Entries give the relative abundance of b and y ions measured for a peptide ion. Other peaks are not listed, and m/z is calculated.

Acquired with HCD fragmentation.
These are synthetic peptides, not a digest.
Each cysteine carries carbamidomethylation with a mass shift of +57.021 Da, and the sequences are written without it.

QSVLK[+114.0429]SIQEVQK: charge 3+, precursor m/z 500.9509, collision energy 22
mz:831.457 ab:220 y7
mz:757.420 ab:30 b6
mz:744.425 ab:120 y6
mz:686.893 ab:80 y11++
mz:670.388 ab:30 b5
mz:643.377 ab:130 y10++
mz:631.341 ab:999 y5
mz:593.843 ab:140 y9++
mz:564.306 ab:10 b9++
mz:537.301 ab:260 y8++
mz:503.282 ab:200 y4
mz:435.756 ab:40 b7++
mz:428.250 ab:60 b4
mz:416.232 ab:40 y7++
mz:379.214 ab:20 b6++
mz:374.240 ab:70 y3
mz:372.716 ab:60 y6++
mz:335.698 ab:40 b5++
mz:316.174 ab:90 y5++
mz:315.166 ab:30 b3
mz:275.171 ab:60 y2
mz:216.098 ab:40 b2
mz:147.113 ab:90 y1

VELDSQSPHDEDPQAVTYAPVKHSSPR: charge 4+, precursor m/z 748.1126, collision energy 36
mz:1637.876 ab:30 y15
mz:1412.765 ab:30 y13
mz:1341.727 ab:100 y12
mz:1242.659 ab:440 y11
mz:1141.611 ab:250 y10
mz:1116.046 ab:80 y20++
mz:1067.519 ab:40 y19++
mz:998.990 ab:40 y18++
mz:978.548 ab:360 y9
mz:907.511 ab:999 y8
mz:819.442 ab:110 y15++
mz:744.366 ab:50 y20+++
mz:712.015 ab:90 y19+++
mz:711.390 ab:110 y6
mz:706.886 ab:90 y13++
mz:671.367 ab:30 y12++
mz:621.833 ab:110 y11++
mz:583.295 ab:290 y5
mz:571.309 ab:50 y10++
mz:489.778 ab:120 y9++
mz:454.259 ab:320 y8++
mz:446.236 ab:100 y4
mz:356.198 ab:40 y6++
mz:292.151 ab:30 y5++
mz:229.118 ab:619 b2
mz:175.119 ab:20 y1

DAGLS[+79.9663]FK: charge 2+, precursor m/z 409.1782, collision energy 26
mz:702.322 ab:60 y6
mz:631.285 ab:999 y5
mz:461.180 ab:160 y3
mz:351.665 ab:90 y6++
mz:316.146 ab:20 y5++
mz:294.181 ab:240 y2
mz:287.635 ab:20 y4++
mz:244.093 ab:120 b3
mz:187.071 ab:709 b2
mz:147.113 ab:140 y1

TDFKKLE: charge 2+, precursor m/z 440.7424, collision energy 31
mz:779.430 ab:140 y6
mz:733.424 ab:110 b6
mz:664.403 ab:539 y5
mz:620.340 ab:80 b5
mz:517.334 ab:769 y4
mz:492.245 ab:50 b4
mz:390.219 ab:440 y6++
mz:389.239 ab:679 y3
mz:367.216 ab:70 b6++
mz:364.150 ab:70 b3
mz:332.705 ab:999 y5++
mz:261.145 ab:120 y2
mz:217.082 ab:579 b2
mz:148.060 ab:639 y1

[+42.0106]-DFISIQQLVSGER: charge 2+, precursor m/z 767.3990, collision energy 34
mz:1229.685 ab:50 y11
mz:1116.601 ab:999 y10
mz:1029.569 ab:310 y9
mz:987.515 ab:40 b8
mz:916.485 ab:829 y8
mz:874.430 ab:50 b7
mz:788.426 ab:450 y7
mz:746.372 ab:20 b6
mz:660.367 ab:330 y6
mz:618.313 ab:30 b5
mz:547.283 ab:460 y5
mz:505.229 ab:260 b4
mz:458.746 ab:10 y8++
mz:448.215 ab:869 y4
mz:418.197 ab:420 b3
mz:361.183 ab:360 y3
mz:305.113 ab:979 b2
mz:304.162 ab:70 y2
mz:175.119 ab:300 y1

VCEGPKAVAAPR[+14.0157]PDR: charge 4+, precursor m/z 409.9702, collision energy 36
mz:796.442 ab:30 y7
mz:689.383 ab:70 y13++
mz:654.368 ab:30 y5
mz:624.862 ab:589 y12++
mz:596.352 ab:340 y11++
mz:547.825 ab:370 y10++
mz:513.268 ab:290 y14+++
mz:483.778 ab:999 y9++
mz:459.925 ab:50 y13+++
mz:448.259 ab:450 y8++
mz:416.911 ab:240 y12+++
mz:398.725 ab:290 y7++
mz:397.903 ab:90 y11+++
mz:387.199 ab:130 y3
mz:363.206 ab:110 y6++
mz:327.688 ab:70 y5++
mz:260.106 ab:20 b2
mz:175.119 ab:300 y1

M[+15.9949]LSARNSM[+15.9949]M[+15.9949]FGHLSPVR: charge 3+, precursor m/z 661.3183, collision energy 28
mz:1274.533 ab:111 b11
mz:923.407 ab:111 b8
mz:917.956 ab:111 y16++
mz:912.505 ab:333 y8
mz:904.418 ab:333 b16++
mz:861.414 ab:888 y15++
mz:817.898 ab:111 y14++
mz:776.372 ab:111 b7
mz:765.437 ab:666 y7
mz:762.841 ab:222 b13++
mz:708.415 ab:333 y6
mz:706.299 ab:222 b12++
mz:647.308 ab:333 y11++
mz:571.356 ab:888 y5
mz:535.725 ab:222 b9++
mz:530.274 ab:222 y9++
mz:462.207 ab:222 b8++
mz:458.272 ab:999 y4
mz:383.222 ab:222 y7++
mz:371.240 ab:333 y3
mz:354.711 ab:777 y6++
mz:261.127 ab:333 b2
mz:175.119 ab:666 y1

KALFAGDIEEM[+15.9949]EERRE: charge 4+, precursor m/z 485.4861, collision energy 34
mz:816.461 ab:31 b8
mz:740.323 ab:31 y12++
mz:704.804 ab:229 y11++
mz:703.377 ab:510 b7
mz:676.293 ab:135 y10++
mz:618.780 ab:270 y9++
mz:588.350 ab:104 b6
mz:562.238 ab:999 y8++
mz:531.329 ab:198 b5
mz:497.717 ab:427 y7++
mz:460.292 ab:635 b4
mz:451.198 ab:21 y10+++
mz:433.195 ab:135 y6++
mz:359.678 ab:42 y5++
mz:313.223 ab:208 b3
mz:304.162 ab:52 y2
mz:295.156 ab:52 y4++
mz:230.635 ab:62 y3++
mz:200.139 ab:42 b2
mz:148.060 ab:187 y1

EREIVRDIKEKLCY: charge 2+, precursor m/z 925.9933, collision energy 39
mz:1268.696 ab:207 b10
mz:1139.653 ab:132 b9
mz:1011.558 ab:471 b8
mz:953.512 ab:132 y7
mz:898.474 ab:264 b7
mz:861.472 ab:471 y13++
mz:835.456 ab:302 b13++
mz:783.447 ab:189 b6
mz:755.441 ab:302 b12++
mz:712.333 ab:94 y5
mz:698.899 ab:980 b11++
mz:634.852 ab:434 b10++
mz:627.346 ab:283 b5
mz:583.291 ab:283 y4
mz:570.330 ab:434 b9++
mz:528.278 ab:189 b4
mz:506.283 ab:75 b8++
mz:449.741 ab:622 b7++
mz:415.194 ab:377 b3
mz:342.112 ab:999 y2
mz:286.151 ab:547 b2
mz:182.081 ab:170 y1

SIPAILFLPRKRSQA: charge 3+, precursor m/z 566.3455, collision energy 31
mz:748.957 ab:999 y13++
mz:740.462 ab:33 b13++
mz:700.430 ab:316 y12++
mz:664.912 ab:416 y11++
mz:608.370 ab:233 y10++
mz:551.828 ab:117 y9++
mz:478.293 ab:17 y8++
mz:201.123 ab:100 b2

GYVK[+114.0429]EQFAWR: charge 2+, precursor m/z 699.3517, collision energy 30
mz:1223.584 ab:20 b9
mz:1177.611 ab:170 y8
mz:1078.543 ab:669 y7
mz:1037.505 ab:30 b8
mz:966.468 ab:30 b7
mz:836.405 ab:999 y6
mz:819.400 ab:60 b6
mz:707.362 ab:450 y5
mz:691.341 ab:60 b5
mz:670.841 ab:90 y9++
mz:589.309 ab:420 y8++
mz:579.304 ab:290 y4
mz:562.298 ab:100 b4
mz:539.775 ab:390 y7++
mz:432.235 ab:250 y3
mz:361.198 ab:200 y2
mz:354.185 ab:20 y5++
mz:320.160 ab:90 b3
mz:221.092 ab:370 b2
mz:175.119 ab:180 y1